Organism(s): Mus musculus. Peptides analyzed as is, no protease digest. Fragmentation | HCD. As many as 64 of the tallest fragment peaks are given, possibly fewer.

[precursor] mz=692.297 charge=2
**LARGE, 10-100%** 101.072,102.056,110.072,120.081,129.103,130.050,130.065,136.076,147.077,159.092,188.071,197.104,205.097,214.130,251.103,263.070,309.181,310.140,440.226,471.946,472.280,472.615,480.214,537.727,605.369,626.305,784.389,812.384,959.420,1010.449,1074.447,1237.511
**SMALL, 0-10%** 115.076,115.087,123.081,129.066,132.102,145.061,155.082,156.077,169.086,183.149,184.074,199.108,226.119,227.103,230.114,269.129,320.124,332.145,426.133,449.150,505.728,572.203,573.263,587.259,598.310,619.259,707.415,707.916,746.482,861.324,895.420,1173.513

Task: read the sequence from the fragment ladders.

The precursor appears at m/z 692.297 with charge 2+; its neutral mass is 1382.579 Da.

y ladder, read from the C-terminal end, beginning with water plus a proton (19.018):
y1 147.077: +128.059 = Q
y2 310.140: +163.063 = Y
y4 572.203: +262.063 = a gap that may be D + M(+15.99), or M + M (this step gives no order)
Delta (MH+ - last y): 811.38 = a stretch that the mass alone does not identify

Take a proton (1.007) as the start and read the b series from the N-terminus:
b2 214.130: +213.123 = a gap that may be G + R, or N + V (this step gives no order)
b4 440.226: +226.096 = a gap that may be E + P (this step gives no order)
b5 626.305: +186.079 = W
b6 812.384: +186.079 = W
b7 959.420: +147.036 = M(+15.99)
b8 1074.447: +115.027 = D
b9 1237.511: +163.064 = Y
What is left from the last b ion to MH+ less water: 128.07 = Q

Reading, N- to C-terminus: <gap 213.123><gap 226.096>WWM[Oxidation]DYQ (unresolved stretches are given as masses).

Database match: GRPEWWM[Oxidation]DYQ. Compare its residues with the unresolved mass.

213.123 = GR (calculated 213.123)
226.096 = PE (calculated 226.095)
The whole peptide comes to 1382.571 Da, against 1382.579 measured.

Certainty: very strong
Peak annotations: [(101.072, "imm. Q"), (102.056, "imm. E"), (129.066, "y(1)-H2O"), (130.050, "y(1)-NH3"), (136.076, "imm. Y"), (147.077, "y(1)"), (159.092, "imm. W"), (197.104, "b(2)-NH3"), (199.108, "internal PE-CO"), (214.130, "b(2)"), (227.103, "internal PE"), (263.070, "internal M[Oxidation]D"), (310.140, "y(2)"), (426.133, "internal M[Oxidation]DY"), (440.226, "b(4)"), (449.150, "internal WM[Oxidation]D"), (480.214, "b(7)++"), (537.727, "b(8)++"), (572.203, "y(4)"), (598.310, "a(5)"), (619.259, "b(9)++"), (626.305, "b(5)"), (784.389, "a(6)"), (812.384, "b(6)"), (861.324, "internal PEWWM[Oxidation]D"), (895.420, "b(7)-CH4SO"), (959.420, "b(7)"), (1010.449, "b(8)-CH4SO"), (1074.447, "b(8)"), (1173.513, "b(9)-CH4SO"), (1237.511, "b(9)")]